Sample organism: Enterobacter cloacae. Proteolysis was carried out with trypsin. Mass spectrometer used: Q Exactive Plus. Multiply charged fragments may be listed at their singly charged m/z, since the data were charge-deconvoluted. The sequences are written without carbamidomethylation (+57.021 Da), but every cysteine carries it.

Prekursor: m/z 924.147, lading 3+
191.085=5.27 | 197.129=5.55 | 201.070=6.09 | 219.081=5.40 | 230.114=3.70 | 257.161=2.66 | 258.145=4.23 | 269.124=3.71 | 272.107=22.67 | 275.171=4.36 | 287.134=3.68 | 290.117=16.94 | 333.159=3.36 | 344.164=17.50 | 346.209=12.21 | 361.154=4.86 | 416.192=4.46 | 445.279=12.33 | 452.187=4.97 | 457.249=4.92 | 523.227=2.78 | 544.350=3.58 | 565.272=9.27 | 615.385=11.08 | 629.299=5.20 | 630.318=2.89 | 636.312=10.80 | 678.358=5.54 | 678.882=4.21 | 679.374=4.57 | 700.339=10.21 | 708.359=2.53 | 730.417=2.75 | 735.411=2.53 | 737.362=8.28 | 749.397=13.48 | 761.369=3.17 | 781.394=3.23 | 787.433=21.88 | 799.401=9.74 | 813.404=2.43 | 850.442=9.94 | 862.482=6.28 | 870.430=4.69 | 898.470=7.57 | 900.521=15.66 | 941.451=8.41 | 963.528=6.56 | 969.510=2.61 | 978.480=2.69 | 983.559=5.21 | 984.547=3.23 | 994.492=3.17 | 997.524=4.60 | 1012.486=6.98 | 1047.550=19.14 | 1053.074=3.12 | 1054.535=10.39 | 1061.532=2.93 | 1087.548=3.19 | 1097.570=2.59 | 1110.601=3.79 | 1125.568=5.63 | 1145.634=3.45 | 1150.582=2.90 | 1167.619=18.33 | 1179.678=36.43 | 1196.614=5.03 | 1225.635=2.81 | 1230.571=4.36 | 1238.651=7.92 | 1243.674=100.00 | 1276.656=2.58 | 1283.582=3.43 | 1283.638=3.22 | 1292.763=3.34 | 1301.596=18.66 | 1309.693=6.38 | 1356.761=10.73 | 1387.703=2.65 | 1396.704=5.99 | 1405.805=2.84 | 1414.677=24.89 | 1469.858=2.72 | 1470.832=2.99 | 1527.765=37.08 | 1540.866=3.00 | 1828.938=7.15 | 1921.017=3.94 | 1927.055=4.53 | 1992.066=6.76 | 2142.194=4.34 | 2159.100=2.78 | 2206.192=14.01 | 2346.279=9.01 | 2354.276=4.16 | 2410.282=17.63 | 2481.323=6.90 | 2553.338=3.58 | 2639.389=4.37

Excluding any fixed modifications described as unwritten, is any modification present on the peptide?
Yes. Modification entry: oxidation on M19.

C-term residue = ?
Residue: lysine (K).

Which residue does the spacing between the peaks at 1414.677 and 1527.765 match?
Gap: 113.088 | Match: leucine or isoleucine (L/I) | Residue mass: 113.084

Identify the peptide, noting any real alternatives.
- MSAAGFTLAGADHAIIPVM(+15.99)LGDAVVAQK [0.99]

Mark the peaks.
275.171 y2 | 346.209 y3 | 445.279 y4 | 544.350 y5 | 615.385 y6 | 730.417 y7 | 787.433 y8 | 900.521 y9 | 1047.550 y10 | 1243.674 y12 | 1356.761 y13 | 678.882 y13²⁺ | 1469.858 y14 | 1540.866 y15 | 1921.017 y19 | 1992.066 y20 | 1053.074 y21²⁺ | 2206.192 y22 | 2410.282 y24 | 2481.323 y25 | 2639.389 y27 | 219.081 b2 | 290.117 b3 | 361.154 b4 | 978.480 b11 | 1230.571 b13 | 1301.596 b14 | 1414.677 b15 | 1527.765 b16 | 257.161 y2-H2O | 258.145 y2-NH3 | 983.559 y10-CH4SO | 1179.678 y12-CH4SO | 1292.763 y13-CH4SO | 2142.194 y22-CH4SO | 2346.279 y24-CH4SO | 201.070 b2-H2O | 272.107 b3-H2O | 761.369 b8-H2O | 1283.582 b14-H2O | 191.085 a2 | 333.159 a4 | 197.129 int(PV) | 230.114 int(SAA) | 287.134 int(SAAG) | 344.164 int(PVM(+15.99)) | 457.249 int(IPVM(+15.99)) | 629.299 int(PVM(+15.99)LGD)

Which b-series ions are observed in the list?
b2, b3, b4, b11, b13, b14, b15 and b16.